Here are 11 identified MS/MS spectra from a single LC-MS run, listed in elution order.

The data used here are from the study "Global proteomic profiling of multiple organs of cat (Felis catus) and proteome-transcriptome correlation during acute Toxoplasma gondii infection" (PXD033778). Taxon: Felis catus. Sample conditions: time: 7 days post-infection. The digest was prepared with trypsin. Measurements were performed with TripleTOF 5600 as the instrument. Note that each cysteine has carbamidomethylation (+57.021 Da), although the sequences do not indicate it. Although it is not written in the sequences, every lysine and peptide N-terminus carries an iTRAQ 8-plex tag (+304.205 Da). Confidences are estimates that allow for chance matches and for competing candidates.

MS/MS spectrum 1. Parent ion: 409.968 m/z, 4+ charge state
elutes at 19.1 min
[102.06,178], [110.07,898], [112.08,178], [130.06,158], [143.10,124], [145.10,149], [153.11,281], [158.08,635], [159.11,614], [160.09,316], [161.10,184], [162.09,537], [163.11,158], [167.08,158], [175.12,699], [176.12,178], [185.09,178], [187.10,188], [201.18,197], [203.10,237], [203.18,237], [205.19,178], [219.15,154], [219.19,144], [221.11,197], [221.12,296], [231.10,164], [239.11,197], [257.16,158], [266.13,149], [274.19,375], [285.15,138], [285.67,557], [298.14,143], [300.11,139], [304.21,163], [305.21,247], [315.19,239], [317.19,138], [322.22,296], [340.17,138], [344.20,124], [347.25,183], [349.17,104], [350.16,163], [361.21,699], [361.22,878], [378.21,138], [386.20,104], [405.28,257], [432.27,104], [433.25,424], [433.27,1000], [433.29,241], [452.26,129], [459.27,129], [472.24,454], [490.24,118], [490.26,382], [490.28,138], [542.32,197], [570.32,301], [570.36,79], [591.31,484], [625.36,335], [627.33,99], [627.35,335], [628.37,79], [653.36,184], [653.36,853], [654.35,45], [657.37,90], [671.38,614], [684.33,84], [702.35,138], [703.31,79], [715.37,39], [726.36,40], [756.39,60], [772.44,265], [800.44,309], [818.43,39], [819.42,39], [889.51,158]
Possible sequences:
1. QHTFVETESVR	very strong
Modifications: only the fixed ones | Precursor neutral mass: 1635.843 Da
Explained peaks: 433.27 b1; 110.07 imm. H; 361.22 y3; 653.36 b3-H2O; 175.12 y1; 671.38 b3; 285.67 b2 2+; 591.31 y5; 490.26 y4; 274.19 y2; 800.44 b4-H2O; 570.32 b2; 405.28 a1; 305.21 intact tag; 102.06 imm. E; 257.16 y2-NH3; 702.35 y6-H2O; 654.35 b3-NH3; 818.43 b4; 819.42 y7

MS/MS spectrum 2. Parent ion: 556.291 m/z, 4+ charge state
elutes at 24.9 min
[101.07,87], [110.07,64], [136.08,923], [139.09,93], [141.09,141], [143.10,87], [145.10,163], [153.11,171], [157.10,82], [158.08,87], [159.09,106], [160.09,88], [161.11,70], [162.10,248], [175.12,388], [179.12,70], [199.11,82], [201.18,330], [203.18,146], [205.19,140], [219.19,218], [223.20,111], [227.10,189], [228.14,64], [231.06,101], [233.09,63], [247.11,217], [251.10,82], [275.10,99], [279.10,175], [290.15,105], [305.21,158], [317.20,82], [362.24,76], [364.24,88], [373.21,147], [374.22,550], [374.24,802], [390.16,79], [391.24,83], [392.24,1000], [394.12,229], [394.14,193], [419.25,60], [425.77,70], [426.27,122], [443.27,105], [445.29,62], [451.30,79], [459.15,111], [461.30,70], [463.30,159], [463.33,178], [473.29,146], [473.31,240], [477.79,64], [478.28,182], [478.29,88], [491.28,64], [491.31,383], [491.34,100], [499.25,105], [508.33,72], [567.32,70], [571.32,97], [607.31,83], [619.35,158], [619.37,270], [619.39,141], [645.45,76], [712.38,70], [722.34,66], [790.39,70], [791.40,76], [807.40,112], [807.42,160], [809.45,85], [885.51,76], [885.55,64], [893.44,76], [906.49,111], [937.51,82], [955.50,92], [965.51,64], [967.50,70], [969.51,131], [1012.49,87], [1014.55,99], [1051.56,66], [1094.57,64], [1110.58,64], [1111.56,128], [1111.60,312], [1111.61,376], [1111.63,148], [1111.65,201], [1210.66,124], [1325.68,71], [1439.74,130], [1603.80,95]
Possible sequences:
1. SVQYDDVPEYKDR	very strong
Modifications: only the fixed ones | Precursor neutral mass: 2221.135 Da
Explained peaks: 392.24 b1; 136.08 imm. Y; 175.12 y1; 491.31 b2; 1111.60 y6; 619.37 b3; 473.31 b2-H2O; 463.33 a2; 305.21 intact tag; 1111.56 b7; 1210.66 y7; 290.15 y2; 1014.55 y5; 1603.80 y10; 364.24 a1; 101.07 imm. Q; 1012.49 b6; 885.51 y4; 1325.68 y8; 1094.57 y6-NH3

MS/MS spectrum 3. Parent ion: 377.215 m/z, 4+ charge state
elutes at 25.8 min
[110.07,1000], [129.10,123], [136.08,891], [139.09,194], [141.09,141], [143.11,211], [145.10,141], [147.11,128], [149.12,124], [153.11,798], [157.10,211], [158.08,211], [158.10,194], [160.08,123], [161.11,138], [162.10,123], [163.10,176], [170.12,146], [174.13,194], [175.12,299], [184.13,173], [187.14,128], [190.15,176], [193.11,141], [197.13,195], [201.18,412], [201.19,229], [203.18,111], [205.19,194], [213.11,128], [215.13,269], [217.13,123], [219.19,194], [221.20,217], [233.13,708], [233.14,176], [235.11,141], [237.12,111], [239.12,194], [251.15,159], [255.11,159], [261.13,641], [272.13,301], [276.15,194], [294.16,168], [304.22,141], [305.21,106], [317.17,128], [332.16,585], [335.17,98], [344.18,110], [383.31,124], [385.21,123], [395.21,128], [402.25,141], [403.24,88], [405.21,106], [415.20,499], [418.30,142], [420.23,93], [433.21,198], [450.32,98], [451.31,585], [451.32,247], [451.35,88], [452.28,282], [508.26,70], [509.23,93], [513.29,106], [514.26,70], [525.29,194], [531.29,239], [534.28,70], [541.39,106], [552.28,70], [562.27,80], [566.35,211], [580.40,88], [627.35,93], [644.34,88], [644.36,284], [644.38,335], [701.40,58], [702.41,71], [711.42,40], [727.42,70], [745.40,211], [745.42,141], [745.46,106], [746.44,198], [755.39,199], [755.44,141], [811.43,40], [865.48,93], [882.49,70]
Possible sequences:
1. YGVHTLEINR	very strong
Modifications: only the fixed ones | Precursor neutral mass: 1504.831 Da
Explained peaks: 110.07 imm. H; 136.08 imm. Y; 644.38 y5; 272.13 y2-NH3; 175.12 y1; 531.29 y4; 158.10 y1-NH3; 525.29 b2; 294.16 int GVH; 402.25 y3; 745.42 y6; 395.21 int GVHT; 385.21 y3-NH3; 344.18 int TLE; 305.21 intact tag; 513.29 y4-H2O; 627.35 y5-NH3; 514.26 y4-NH3; 727.42 y6-H2O; 882.49 y7

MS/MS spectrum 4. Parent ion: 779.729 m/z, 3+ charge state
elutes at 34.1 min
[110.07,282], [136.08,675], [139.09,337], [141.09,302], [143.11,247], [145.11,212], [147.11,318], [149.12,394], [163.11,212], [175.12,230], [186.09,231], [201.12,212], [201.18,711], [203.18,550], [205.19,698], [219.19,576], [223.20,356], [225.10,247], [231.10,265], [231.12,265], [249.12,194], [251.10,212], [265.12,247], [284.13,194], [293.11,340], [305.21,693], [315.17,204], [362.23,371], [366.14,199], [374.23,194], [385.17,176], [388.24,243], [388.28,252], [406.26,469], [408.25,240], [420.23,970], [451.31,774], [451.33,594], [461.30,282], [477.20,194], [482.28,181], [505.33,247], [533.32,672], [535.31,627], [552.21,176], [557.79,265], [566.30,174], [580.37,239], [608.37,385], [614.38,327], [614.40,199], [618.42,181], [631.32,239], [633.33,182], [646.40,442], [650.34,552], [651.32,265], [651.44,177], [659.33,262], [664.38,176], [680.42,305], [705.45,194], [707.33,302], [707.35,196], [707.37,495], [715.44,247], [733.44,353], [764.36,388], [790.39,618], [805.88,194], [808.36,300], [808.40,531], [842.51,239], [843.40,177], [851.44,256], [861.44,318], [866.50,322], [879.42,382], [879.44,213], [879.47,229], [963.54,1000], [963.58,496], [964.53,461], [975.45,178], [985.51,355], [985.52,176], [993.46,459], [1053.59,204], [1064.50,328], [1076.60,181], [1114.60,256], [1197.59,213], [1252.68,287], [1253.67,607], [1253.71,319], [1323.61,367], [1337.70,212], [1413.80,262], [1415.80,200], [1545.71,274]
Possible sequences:
1. DLISHDEM[+15.9949]FSDIYK	very strong
Modifications: oxidation on M8 | Precursor neutral mass: 2336.165 Da
Explained peaks: 420.23 b1; 451.31 y1; 136.08 imm. Y; 533.32 b2; 646.40 b3; 733.44 b4; 614.38 y2; 110.07 imm. H; 557.79 b7 2+; 505.33 a2; 715.44 b4-H2O; 631.32 b8 2+; 805.88 b11 2+; 618.42 a3; 1076.60 y6; 985.52 b6

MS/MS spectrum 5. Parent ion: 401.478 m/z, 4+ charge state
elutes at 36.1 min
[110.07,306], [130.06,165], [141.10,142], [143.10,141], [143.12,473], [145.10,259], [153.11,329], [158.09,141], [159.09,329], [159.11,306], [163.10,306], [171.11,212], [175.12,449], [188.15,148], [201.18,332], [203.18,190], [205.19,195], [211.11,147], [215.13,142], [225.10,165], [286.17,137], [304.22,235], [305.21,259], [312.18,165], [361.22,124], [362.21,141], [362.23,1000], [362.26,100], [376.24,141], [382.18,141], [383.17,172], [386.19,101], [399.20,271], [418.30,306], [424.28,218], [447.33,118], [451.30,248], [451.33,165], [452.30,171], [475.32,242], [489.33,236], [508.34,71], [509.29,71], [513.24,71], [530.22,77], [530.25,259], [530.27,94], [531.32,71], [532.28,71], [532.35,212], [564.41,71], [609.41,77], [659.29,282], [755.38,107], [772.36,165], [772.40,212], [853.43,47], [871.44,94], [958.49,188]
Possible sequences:
1. GIGISVLEMSHR	very strong
Modifications: only the fixed ones | Precursor neutral mass: 1601.883 Da
Explained peaks: 362.23 b1; 175.12 y1; 110.07 imm. H; 659.29 y5; 399.20 y3; 305.21 intact tag; 530.25 y4; 475.32 b2; 532.35 b3; 958.49 y8; 312.18 y2; 772.36 y6; 158.09 y1-NH3; 382.18 y3-NH3; 871.44 y7; 853.43 y7-H2O

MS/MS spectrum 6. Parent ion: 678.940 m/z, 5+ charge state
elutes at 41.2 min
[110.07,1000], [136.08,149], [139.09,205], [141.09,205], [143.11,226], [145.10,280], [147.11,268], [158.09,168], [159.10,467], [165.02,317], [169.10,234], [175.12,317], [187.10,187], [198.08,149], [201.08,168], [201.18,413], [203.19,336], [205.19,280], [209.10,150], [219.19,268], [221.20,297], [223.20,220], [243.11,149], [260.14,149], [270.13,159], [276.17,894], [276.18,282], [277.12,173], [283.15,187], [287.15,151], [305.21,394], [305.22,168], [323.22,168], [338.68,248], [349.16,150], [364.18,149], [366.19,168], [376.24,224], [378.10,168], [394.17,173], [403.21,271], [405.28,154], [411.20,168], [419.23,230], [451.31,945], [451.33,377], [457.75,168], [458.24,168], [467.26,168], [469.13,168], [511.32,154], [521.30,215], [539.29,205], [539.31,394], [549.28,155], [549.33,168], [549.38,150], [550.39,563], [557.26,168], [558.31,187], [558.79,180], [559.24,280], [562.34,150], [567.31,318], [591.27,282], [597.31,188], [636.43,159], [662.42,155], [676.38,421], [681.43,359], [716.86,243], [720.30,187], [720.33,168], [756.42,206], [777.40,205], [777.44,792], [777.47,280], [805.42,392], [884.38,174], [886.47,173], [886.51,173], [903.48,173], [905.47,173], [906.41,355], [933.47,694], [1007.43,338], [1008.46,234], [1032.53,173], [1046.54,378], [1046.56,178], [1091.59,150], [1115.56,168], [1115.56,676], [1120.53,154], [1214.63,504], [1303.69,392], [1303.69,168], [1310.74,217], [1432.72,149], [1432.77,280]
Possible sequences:
1. AYHEQLSVAEITNACFEPSNQM[+15.9949]VK	strong
Modifications: oxidation on M22 | Precursor neutral mass: 3389.664 Da
Explained peaks: 110.07 imm. H; 933.47 b5; 1115.56 b7-H2O; 550.39 y2; 1214.63 b8-H2O; 676.38 b3; 539.31 b2; 805.42 b4; 567.31 b7 2+; 403.21 b4 2+; 338.68 b3 2+; 716.86 b10 2+; 521.30 b2-H2O; 558.79 b7-NH3 2+; 1046.56 b6; 905.47 a5; 1303.69 b9; 458.24 b5-H2O 2+; 511.32 a2; 136.08 imm. Y; 1432.72 b10

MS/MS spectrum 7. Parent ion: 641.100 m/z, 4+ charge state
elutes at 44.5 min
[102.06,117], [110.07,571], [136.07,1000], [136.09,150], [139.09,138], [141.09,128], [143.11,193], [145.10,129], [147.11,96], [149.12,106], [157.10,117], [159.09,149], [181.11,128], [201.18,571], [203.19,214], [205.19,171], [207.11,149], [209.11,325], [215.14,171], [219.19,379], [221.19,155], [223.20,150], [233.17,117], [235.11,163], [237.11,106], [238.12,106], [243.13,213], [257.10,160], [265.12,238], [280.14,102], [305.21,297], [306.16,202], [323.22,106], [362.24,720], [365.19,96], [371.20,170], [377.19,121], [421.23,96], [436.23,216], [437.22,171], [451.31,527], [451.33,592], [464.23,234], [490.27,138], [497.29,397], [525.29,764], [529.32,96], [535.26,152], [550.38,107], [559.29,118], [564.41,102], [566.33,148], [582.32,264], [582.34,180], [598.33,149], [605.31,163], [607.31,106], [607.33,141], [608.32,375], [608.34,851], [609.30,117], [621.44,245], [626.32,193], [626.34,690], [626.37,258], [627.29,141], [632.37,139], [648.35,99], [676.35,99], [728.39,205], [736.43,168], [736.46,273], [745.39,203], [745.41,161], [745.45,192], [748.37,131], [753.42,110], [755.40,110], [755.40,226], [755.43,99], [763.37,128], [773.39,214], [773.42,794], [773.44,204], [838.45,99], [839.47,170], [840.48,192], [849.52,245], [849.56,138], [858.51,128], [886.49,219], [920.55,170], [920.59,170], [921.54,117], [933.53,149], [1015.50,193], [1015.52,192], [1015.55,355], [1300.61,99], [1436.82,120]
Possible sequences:
1. GYTFLEYASPAHALDAVK	very strong
Modifications: only the fixed ones | Precursor neutral mass: 2560.371 Da
Explained peaks: 136.07 imm. Y; 608.34 b3-H2O; 773.42 b4; 525.29 b2; 362.24 b1; 626.34 b3; 110.07 imm. H; 451.31 y1; 497.29 a2; 1015.55 b6; 736.46 y4; 621.44 y3; 849.52 y5; 755.40 b4-H2O; 886.49 b5; 306.16 int PAH; 437.22 int HALD; 920.59 y6; 605.31 int PAHALD; 858.51 a5; 102.06 imm. E; 550.38 y2; 280.14 int AHA; 838.45 y13 2+; 529.32 y7 2+

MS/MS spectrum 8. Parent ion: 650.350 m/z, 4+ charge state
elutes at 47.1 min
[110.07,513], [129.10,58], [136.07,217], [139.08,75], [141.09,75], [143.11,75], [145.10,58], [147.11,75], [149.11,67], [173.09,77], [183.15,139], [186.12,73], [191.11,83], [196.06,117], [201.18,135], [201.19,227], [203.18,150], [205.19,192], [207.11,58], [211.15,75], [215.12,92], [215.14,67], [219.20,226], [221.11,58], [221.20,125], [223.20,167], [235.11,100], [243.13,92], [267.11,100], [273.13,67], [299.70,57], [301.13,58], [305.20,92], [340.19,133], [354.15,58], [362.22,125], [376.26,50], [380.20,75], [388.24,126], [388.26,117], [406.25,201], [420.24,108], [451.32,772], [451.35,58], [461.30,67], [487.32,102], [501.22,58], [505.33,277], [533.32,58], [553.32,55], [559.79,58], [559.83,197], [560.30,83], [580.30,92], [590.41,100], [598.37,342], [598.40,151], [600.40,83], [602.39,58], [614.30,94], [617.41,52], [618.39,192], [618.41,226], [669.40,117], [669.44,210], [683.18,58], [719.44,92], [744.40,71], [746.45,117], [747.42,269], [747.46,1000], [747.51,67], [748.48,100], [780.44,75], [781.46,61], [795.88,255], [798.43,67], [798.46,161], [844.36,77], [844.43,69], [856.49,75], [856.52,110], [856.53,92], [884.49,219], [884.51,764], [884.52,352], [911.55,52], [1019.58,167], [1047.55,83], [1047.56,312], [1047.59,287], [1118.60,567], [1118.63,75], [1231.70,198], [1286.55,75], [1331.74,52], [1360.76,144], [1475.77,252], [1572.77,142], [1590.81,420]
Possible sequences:
1. TVLEHYALEDDPLEAFK	very strong
Modifications: only the fixed ones | Precursor neutral mass: 2597.371 Da
Explained peaks: 747.46 b4; 451.32 y1; 884.51 b5; 1118.60 b7; 110.07 imm. H; 1590.81 b11; 1047.59 b6; 505.33 b2; 1475.77 b10; 618.41 b3; 136.07 imm. Y; 669.44 y3; 1231.70 b8; 1019.58 a6; 798.46 y4; 1360.76 b9; 1572.77 b11-H2O; 183.15 int PL-CO; 340.19 int PLE; 856.52 a5; 487.32 b2-H2O; 235.11 int YA; 590.41 a3; 243.13 int LE; 1047.55 y15 2+; 600.40 b3-H2O; 211.15 int PL; 780.44 y4-H2O; 844.43 b12 2+; 207.11 int YA-CO; 301.13 int HY; 299.70 y2 2+; 553.32 y7-H2O 2+; 911.55 y5

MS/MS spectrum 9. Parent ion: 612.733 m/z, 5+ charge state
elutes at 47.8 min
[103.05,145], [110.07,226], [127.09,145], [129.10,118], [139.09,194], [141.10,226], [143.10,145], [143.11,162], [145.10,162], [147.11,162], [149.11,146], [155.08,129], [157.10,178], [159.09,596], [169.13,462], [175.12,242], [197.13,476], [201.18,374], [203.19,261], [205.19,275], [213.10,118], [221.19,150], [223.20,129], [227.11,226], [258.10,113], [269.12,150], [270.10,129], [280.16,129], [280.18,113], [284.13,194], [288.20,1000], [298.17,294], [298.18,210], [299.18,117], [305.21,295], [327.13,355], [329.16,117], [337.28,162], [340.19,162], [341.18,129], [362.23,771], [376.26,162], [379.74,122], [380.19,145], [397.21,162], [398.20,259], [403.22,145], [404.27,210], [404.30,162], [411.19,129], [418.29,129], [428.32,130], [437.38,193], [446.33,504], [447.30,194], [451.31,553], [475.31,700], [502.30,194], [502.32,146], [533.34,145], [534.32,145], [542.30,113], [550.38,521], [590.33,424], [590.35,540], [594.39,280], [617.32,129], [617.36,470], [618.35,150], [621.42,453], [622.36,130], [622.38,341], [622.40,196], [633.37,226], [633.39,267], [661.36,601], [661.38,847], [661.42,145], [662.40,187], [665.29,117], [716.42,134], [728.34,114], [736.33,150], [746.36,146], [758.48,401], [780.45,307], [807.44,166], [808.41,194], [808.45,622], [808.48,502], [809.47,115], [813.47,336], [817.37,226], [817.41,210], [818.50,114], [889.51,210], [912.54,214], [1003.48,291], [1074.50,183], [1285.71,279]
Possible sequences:
1. VEGAFPVTMLPGDGVGPELMHAVK	strong
Modifications: only the fixed ones | Precursor neutral mass: 3058.629 Da
Explained peaks: 661.38 b4; 808.45 b5; 451.31 y1; 590.35 b3; 550.38 y2; 621.42 y3; 758.48 y4; 780.45 a5; 1285.71 y9; 110.07 imm. H; 889.51 y5; 404.27 b1; 807.44 y13 2+; 340.19 int PEL; 379.74 y4 2+; 542.30 int PVTML

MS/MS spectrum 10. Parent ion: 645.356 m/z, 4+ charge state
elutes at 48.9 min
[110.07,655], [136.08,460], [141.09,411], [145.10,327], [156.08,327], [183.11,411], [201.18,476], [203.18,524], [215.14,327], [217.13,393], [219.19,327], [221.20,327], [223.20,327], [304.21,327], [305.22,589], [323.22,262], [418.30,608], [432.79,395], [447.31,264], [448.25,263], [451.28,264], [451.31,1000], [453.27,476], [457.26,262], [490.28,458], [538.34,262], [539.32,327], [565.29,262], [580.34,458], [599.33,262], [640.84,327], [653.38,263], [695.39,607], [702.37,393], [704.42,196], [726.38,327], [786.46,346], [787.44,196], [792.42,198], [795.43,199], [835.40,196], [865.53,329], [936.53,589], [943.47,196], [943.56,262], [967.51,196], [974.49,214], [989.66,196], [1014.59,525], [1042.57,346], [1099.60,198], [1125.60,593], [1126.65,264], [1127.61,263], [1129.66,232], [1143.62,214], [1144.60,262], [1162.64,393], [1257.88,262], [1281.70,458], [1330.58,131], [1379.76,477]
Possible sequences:
1. YAYIQVTHVIPFFDEK	very strong
Modifications: only the fixed ones | Precursor neutral mass: 2577.395 Da
Explained peaks: 451.31 y1; 110.07 imm. H; 695.39 y3; 1125.60 b7-H2O; 1014.59 a6; 1379.76 b9; 136.08 imm. Y; 1281.70 y8-NH3; 702.37 b3; 1042.57 b6; 786.46 b11-H2O 2+; 539.32 b2; 640.84 b8 2+; 1143.62 b7; 795.43 b11 2+

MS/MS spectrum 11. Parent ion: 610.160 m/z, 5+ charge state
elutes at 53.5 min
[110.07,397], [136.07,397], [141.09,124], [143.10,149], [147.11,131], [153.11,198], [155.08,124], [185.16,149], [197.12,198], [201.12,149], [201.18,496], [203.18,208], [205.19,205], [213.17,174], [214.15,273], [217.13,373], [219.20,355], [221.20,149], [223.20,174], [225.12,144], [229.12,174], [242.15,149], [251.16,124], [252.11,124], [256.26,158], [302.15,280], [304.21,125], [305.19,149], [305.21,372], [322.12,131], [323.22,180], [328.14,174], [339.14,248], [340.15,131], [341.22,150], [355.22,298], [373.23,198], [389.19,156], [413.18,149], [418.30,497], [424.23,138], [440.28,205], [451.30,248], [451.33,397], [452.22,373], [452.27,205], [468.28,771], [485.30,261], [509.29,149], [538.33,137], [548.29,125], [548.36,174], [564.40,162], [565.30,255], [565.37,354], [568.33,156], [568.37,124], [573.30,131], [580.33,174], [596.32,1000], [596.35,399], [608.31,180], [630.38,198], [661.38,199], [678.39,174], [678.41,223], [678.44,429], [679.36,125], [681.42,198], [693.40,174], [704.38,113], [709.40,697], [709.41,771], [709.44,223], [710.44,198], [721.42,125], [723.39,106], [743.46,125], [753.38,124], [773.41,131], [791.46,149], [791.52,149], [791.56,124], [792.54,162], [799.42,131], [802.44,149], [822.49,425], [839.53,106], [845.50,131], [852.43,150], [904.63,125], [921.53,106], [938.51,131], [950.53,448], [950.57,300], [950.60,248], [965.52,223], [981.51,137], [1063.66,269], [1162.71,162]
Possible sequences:
1. YQLLQLVEPFGVISNHLILNK	very strong
Modifications: only the fixed ones | Precursor neutral mass: 3045.764 Da
Explained peaks: 468.28 b1; 709.41 b3; 678.44 y3; 822.49 b4; 110.07 imm. H; 136.07 imm. Y; 452.22 int ISNH; 950.57 b5; 302.15 int PFG; 1063.66 b6; 678.41 y9 2+; 440.28 a1; 681.42 a3; 1162.71 b7; 568.33 a2; 341.22 int QLV; 791.52 y4; 904.63 y5